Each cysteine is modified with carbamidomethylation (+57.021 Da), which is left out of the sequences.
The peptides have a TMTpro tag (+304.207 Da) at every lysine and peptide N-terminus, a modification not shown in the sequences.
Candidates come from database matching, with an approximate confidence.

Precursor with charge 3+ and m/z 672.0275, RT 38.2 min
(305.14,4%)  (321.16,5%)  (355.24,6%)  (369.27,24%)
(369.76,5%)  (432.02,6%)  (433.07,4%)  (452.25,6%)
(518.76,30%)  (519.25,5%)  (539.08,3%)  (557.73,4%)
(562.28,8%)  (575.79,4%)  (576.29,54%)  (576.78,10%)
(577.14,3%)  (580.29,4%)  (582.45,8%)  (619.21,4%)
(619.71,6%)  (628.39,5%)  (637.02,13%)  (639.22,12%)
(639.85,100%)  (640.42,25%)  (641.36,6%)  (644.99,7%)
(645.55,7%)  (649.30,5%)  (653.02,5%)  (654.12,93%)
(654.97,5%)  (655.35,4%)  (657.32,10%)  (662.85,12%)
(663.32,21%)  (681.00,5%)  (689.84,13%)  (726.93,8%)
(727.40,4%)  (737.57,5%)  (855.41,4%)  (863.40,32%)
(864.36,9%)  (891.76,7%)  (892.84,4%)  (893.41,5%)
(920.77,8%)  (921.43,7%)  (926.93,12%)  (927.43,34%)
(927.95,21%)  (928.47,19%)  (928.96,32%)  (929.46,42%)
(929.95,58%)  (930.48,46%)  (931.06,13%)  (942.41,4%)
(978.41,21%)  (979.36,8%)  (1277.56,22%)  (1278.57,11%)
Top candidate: KPSDDATEQTTGR 98%
Formula: C71[13C]14H142N20[15N]4O31
Calculated monoisotopic mass: 2013.0624 Da
Cleavages seen: 7 of 12
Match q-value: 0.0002
Observed mass: 2013.061 Da
Annotated peaks: [(562.28, "y5"), (863.40, "y8"), (978.41, "y9"), (1277.56, "y12"), (639.22, "y12++"), (737.57, "b1"), (369.27, "b1++"), (921.43, "b3"), (518.76, "b4++"), (576.29, "b5++"), (662.85, "b7++"), (726.93, "b8++"), (920.77, "b12++"), (864.36, "y8 iso1"), (979.36, "y9 iso1"), (1278.57, "y12 iso1")]

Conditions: The specimen is from Streptomyces formicae. Conditions of this sample: material: whole-cell biomass; medium: SFM agar; time: 5 days growth. The enzyme used for digestion was trypsin. Run on Orbitrap Eclipse, fragmented with CID. Fragment m/z values are accurate only to about 0.5.